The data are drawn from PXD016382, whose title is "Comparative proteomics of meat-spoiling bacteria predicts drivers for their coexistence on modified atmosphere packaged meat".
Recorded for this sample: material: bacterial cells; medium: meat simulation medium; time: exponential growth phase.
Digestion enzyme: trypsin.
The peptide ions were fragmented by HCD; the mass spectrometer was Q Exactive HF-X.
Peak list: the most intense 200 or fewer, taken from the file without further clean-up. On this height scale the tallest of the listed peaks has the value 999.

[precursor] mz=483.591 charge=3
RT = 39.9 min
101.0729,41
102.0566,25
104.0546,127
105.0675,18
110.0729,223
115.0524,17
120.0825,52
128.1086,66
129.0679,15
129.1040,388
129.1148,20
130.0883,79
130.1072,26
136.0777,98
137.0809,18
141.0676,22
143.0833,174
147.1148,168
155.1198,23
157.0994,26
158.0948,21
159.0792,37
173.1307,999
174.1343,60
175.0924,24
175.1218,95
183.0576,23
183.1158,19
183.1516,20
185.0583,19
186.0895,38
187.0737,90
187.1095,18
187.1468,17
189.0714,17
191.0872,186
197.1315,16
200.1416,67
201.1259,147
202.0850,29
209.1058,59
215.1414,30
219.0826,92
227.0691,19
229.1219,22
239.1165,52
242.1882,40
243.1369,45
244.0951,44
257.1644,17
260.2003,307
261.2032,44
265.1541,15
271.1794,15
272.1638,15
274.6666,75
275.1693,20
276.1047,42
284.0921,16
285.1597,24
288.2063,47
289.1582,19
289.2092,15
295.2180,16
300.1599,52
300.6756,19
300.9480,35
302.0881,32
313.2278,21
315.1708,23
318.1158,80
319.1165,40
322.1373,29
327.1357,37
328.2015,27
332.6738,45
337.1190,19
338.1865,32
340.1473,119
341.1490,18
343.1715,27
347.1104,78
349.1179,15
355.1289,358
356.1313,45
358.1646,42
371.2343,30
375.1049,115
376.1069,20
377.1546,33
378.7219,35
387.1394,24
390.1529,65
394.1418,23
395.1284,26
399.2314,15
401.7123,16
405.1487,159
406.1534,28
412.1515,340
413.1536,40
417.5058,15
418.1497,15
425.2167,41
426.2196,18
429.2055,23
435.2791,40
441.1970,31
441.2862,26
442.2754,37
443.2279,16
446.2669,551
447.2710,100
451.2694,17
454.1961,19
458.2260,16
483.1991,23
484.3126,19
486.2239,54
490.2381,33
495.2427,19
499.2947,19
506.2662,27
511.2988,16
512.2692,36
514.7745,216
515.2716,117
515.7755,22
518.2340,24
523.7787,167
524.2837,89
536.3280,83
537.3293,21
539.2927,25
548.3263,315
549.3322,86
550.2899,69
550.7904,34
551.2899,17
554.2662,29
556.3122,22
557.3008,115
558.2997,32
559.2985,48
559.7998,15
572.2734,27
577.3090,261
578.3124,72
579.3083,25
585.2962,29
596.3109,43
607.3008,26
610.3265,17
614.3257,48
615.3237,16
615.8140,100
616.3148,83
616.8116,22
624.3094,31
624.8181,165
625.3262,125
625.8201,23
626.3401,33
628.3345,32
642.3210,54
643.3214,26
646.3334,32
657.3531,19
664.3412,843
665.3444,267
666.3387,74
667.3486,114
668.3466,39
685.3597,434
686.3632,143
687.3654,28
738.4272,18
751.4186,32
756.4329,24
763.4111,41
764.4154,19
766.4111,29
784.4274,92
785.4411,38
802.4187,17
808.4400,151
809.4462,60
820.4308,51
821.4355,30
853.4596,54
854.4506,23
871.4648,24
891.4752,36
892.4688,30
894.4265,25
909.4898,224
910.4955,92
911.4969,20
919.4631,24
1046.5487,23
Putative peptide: SIMAHTGSQTFLR - 90%
Modified residues: none | Calculated mass: 1447.7242 Da | Explained intensity: 29% | Bonds covered: 10 of 12 | Observed mass: 1447.751 Da | Order not fixed by the main ion series: S1-I2, S8-Q9
Fragment annotation:
101.0729	imm(Q)
104.0546	imm(M)
110.0729	imm(H)
120.0825	imm(F)
129.1148	imm(R)
158.0948	y1-NH3
173.1307	a2
174.1343	a2 iso1
175.1218	y1
183.1158	b2-H2O
201.1259	b2
271.1794	y2-NH3
288.2063	y2
289.2092	y2 iso1
340.1473	int. MAH
341.1490	int. MAH iso1
435.2791	y3
441.1970	int. MAHT
514.7745	y9-H2O^2
515.2716	y9-H2O^2 iso1
515.7755	y9-H2O^2 iso2
523.7787	y9^2
524.2837	y9^2 iso1
536.3280	y4
537.3293	y4 iso1
550.2899	y10-H2O^2
550.7904	y10-H2O^2 iso1
551.2899	y10-H2O^2 iso2
559.2985	y10^2
559.7998	y10^2 iso1
572.2734	b11-H2O^2
615.8140	y11-H2O^2
616.3148	y11-H2O^2 iso1
616.8116	y11-H2O^2 iso2
624.8181	y11^2
751.4186	y6
808.4400	y7
809.4462	y7 iso1
891.4752	y8-H2O
909.4898	y8
910.4955	y8 iso1
911.4969	y8 iso2
1046.5487	y9